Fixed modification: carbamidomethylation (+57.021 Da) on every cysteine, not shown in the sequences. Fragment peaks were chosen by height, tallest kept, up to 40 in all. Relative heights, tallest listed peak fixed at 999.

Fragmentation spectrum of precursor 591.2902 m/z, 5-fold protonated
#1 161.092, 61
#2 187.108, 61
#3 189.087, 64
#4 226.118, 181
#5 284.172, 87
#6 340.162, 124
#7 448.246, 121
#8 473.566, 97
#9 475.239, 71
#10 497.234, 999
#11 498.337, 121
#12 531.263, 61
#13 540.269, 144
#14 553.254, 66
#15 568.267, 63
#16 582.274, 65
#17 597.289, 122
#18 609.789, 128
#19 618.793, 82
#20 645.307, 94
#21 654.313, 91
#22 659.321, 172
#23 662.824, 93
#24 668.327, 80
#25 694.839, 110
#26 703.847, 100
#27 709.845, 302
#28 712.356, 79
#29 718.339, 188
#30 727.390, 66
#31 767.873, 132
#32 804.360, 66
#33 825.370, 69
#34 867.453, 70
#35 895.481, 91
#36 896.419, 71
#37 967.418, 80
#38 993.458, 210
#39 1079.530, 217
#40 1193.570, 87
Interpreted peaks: 709.845 y_12^2, 1079.530 y_9, 659.321 b_13-18^2, 540.269 y_9^2, 767.873 b_15^2, 340.162 internal PQN, 597.289 y_10^2, 694.839 b_14-18^2, 703.847 b_14^2, 473.566 y_12^3, 1193.570 y_10, 284.172 y_2, 668.327 b_13^2, 867.453 y_7, 553.254 internal PGNFH, 531.263 y_9-18^2
Sequence: VPGNFHVSTHSATAQPQNPDMTHTIHK
Conf.: 0.90
Chemical formula: C127H194N40O40S; Calculated mass: 2951.4097 Da; Precursor error: +1.7 ppm; Matched intensity: 38%; Bonds covered: 7 of 26; Observed mass: 2951.415 Da; Order taken from the database: V1-T13, P16-Q17, P19-D20, M21-I25, H26-K27

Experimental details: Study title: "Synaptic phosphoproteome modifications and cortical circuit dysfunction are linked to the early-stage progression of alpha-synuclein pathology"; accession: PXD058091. Organism(s): Mus musculus. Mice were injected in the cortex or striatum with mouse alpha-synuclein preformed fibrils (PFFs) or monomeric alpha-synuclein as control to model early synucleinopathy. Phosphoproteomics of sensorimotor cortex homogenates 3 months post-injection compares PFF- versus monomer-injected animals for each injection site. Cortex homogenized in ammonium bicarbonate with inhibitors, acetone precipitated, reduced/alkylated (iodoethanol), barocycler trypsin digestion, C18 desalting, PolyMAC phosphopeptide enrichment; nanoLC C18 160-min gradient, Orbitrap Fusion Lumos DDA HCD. The sample: strain: C57; material: sensorimotor cortex homogenate; treatment: alpha-synuclein preformed fibrils; time: 3 months post-injection; extract: phosphopeptide enrichment (PolyMAC). Digested with trypsin. The fragmentation method was HCD, and the measurements were made on Orbitrap Fusion Lumos.